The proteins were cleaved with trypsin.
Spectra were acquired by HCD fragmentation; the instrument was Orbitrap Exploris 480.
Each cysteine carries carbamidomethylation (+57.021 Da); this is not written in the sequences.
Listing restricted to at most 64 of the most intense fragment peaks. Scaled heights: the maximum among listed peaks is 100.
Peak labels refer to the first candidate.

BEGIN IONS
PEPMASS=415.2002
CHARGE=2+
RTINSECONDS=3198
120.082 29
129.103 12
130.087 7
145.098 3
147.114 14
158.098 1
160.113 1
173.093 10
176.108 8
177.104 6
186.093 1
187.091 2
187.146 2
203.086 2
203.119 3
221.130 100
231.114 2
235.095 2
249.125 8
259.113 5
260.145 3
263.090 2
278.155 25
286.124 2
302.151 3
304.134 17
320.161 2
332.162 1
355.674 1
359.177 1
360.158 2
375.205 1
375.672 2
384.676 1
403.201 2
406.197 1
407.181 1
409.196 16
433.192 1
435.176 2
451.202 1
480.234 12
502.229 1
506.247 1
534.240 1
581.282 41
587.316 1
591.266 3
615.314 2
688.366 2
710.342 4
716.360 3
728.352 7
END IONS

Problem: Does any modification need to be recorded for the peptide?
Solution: No modifications to list.

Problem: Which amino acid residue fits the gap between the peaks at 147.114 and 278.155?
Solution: The match is methionine (M): gap 131.041, residue mass 131.040.

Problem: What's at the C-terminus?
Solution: Lysine (K)

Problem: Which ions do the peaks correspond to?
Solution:
| m/z | ion |
|---|---|
| 221.130 | a2 |
| 581.282 | y5 |
| 120.082 | F immonium |
| 278.155 | y2 |
| 304.134 | int(TAM) |
| 409.196 | y3 |
| 147.114 | y1 |
| 480.234 | y4 |
| 129.103 | y1-H2O |
| 173.093 | int(TA) |
| 249.125 | b2 |
| 130.087 | y1-NH3 |
| 728.352 | y6 |
| 710.342 | y6-H2O |
| 260.145 | y2-H2O |
| 145.098 | int(TA-CO) |
| 302.151 | int(FTA-H2O) |
| 235.095 | int(MM-CO) |
| 231.114 | b2-H2O |
| 203.086 | int(AM) |
| 263.090 | int(MM) |
| 403.201 | b4-H2O |
| 435.176 | int(TAMM) |
| 320.161 | int(FTA) |
| 286.124 | int(TAM-H2O) |
| 332.162 | b3-H2O |
| 355.674 | y6-H2O++ |
| 451.202 | int(FTAM) |
| 406.197 | p-H2O++ |
| 534.240 | b5-H2O |

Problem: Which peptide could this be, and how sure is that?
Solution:
1. TFTAMMK [99%]

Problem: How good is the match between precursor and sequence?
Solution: We calculate m/z 415.2010, so the error is -1.8 ppm.

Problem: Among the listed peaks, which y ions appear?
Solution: y1, y2, y3, y4, y5 and y6.

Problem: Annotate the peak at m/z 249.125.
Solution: That peak, m/z 249.125, is b2: the first 2 residues (TF), charge 1+.

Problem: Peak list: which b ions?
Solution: b2.